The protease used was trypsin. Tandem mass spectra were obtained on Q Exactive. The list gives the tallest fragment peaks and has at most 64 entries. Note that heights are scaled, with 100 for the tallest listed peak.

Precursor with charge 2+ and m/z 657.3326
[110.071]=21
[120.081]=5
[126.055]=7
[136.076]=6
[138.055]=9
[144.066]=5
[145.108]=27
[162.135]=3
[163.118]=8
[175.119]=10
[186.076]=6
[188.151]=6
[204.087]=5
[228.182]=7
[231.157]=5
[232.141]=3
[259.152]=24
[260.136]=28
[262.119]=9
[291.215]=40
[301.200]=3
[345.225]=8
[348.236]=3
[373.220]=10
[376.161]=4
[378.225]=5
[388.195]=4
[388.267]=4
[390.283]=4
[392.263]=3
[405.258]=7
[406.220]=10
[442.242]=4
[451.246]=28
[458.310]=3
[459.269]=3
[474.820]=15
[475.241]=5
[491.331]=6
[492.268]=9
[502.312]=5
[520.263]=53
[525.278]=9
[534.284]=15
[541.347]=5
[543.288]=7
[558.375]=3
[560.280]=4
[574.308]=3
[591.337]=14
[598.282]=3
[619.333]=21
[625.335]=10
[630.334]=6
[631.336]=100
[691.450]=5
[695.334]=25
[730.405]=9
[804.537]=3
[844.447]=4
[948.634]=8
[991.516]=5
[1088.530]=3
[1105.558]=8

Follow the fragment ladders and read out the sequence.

Neutral precursor mass: 1312.651 Da, from m/z 657.3326 at charge 2+.

y series from the C-terminal end, starting value H2O + H+ (19.018):
y1 291.215: +272.197 = K(+144.10)
y2 451.246: +160.031 = C(+57.02)
y3 598.282: +147.036 = M(+15.99)
y4 695.334: +97.052 = P
Spacing between the final y ion and MH+: 618.32 = a gap that this step does not resolve

The b series goes from the N-terminus, and its starting value is a proton (1.007):
b1 259.152: +258.145 = N with the terminal +144.10
b2 406.220: +147.068 = F
b3 520.263: +114.043 = N
b4 619.333: +99.070 = V

Match: (itraq4)-NFNVPM(ox)C(cam)K(itraq4), calculated mass 1312.651 Da.

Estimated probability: 99%
Ion assignments:
631.336	y4-CH4SO
520.263	b3
291.215	y1
451.246	y2
145.108	cleaved tag
695.334	y4
259.152	b1
619.333	b4
534.284	y3-CH4SO
591.337	a4
406.220	b2
625.335	precursor-CH4SO^2+
730.405	y5-CH4SO
492.268	a3
378.225	a2
991.516	y7-CH4SO
231.157	a1
120.081	imm. F
844.447	y6-CH4SO
598.282	y3